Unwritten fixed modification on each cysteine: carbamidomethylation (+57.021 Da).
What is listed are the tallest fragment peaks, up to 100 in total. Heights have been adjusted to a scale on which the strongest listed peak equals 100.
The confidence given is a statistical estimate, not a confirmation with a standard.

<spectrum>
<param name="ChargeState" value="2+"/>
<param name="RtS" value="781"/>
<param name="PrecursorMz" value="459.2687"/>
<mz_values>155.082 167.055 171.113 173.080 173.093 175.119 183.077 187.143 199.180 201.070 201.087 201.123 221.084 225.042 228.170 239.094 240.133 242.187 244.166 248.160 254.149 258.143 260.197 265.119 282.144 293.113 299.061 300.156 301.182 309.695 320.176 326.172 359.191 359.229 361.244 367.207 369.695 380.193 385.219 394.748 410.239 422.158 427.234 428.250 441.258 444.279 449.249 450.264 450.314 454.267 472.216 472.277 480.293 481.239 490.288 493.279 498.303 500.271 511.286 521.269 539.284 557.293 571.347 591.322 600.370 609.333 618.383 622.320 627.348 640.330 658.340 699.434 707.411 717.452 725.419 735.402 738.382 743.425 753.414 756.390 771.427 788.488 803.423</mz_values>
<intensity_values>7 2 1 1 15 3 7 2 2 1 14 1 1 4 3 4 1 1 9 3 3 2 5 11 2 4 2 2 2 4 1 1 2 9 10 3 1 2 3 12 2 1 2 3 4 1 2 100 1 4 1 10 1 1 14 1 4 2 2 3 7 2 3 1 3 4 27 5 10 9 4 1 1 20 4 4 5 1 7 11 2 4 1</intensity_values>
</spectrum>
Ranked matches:
1) EAVKETLK: 0.99
PTMs: none; Monoisotopic mass: 916.5229 Da; Precursor error: -0.1 ppm; Protein: Succinyl-diaminopimelate desuccinylase (dapE, O66823); Location: 5-12; Protein's organism: Aquifex aeolicus; Residues whose order the peaks leave open: none
Assignments: 260.197 [y2], 361.244 [y3], 490.288 [y4], 618.383 [y5], 309.695 [y5 2+], 717.452 [y6], 359.229 [y6 2+], 788.488 [y7], 394.748 [y7 2+], 201.087 [b2], 300.156 [b3], 428.250 [b4], 557.293 [b5], 658.340 [b6], 771.427 [b7], 242.187 [y2-H2O], 472.277 [y4-H2O], 600.370 [y5-H2O], 301.182 [y5-NH3 2+], 699.434 [y6-H2O], 183.077 [b2-H2O], 282.144 [b3-H2O], 410.239 [b4-H2O], 539.284 [b5-H2O], 640.330 [b6-H2O], 753.414 [b7-H2O], 173.093 [a2], 743.425 [a7], 450.264 [precursor-H2O 2+], 171.113 [int(AV)], 228.170 [int(VK)], 240.133 [int(KE-H2O)], 258.143 [int(KE)], 359.191 [int(KET)]
Looks chimeric with: YEELHTK, 2+, precursor 460.23. Ions: 248.160 [y2], 293.113 [b2], 385.219 [y3], 422.158 [b3], 498.303 [y4], 627.348 [y5], 756.390 [y6]

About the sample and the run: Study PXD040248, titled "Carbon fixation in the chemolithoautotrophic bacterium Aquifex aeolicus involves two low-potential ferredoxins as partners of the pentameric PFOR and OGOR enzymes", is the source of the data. The sample was obtained from Aquifex aeolicus. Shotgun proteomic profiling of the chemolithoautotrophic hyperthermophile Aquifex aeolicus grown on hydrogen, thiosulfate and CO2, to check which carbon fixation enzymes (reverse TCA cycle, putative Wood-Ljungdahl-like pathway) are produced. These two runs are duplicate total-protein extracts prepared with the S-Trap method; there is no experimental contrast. Experimental condition: strain: VF5; material: cells; medium: SME mineral medium with H2/CO2 and thiosulfate; time: late exponential phase; extract: soluble fraction. Proteins were proteolysed with trypsin. MS2 spectra: HCD, acquired on Q Exactive.